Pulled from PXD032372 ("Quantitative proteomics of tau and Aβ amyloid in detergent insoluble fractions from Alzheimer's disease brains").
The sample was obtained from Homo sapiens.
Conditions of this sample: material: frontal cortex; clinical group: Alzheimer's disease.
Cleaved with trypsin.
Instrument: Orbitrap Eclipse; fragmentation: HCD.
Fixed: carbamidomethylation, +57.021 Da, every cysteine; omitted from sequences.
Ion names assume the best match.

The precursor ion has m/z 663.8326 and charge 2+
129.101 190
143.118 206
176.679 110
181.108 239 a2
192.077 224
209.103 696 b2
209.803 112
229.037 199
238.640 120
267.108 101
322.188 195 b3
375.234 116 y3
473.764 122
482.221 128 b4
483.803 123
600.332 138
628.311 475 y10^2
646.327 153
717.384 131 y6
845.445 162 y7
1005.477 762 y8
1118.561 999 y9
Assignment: AHLCQQVDVTR (confidence 0.99)
Molecular formula: C54H91N19O18S | Monoisotopic mass: 1325.6510 Da | Error: -0.3 ppm | Bonds covered: 6 of 10 | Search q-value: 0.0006 | Measured neutral mass: 1325.651 Da | Cleavage: one end was not made by the enzyme